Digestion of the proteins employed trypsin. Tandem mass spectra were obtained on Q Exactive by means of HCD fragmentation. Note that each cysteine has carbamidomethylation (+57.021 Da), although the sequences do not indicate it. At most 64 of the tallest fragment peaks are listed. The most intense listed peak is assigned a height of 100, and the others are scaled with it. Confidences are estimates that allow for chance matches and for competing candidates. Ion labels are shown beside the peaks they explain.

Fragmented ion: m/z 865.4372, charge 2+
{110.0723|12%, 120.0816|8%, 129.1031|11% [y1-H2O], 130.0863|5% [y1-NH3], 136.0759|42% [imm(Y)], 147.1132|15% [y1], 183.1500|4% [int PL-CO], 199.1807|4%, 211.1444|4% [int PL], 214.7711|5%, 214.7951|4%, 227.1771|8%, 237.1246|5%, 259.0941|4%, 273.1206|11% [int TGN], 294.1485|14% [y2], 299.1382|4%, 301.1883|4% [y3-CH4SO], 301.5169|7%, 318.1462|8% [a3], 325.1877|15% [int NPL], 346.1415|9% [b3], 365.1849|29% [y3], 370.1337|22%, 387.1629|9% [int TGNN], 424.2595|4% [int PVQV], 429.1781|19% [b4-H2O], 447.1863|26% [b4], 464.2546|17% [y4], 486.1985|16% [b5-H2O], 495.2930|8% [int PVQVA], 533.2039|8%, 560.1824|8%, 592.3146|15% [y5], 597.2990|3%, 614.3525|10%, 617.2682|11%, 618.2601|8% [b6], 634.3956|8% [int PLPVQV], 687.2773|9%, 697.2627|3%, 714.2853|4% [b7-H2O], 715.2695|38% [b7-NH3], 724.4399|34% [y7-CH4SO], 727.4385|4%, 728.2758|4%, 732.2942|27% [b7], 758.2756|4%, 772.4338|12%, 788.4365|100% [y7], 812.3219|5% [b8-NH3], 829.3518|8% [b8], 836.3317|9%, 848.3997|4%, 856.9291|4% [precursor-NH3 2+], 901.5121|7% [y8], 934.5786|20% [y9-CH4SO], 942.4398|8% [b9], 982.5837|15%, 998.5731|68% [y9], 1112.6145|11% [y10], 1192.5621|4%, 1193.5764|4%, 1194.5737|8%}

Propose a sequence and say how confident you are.
(pyro)-QAYTGNNPLPVQVAM(ox)K, probability 0.90

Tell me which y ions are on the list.
y1, y2, y3, y4, y5, y7, y8, y9 and y10.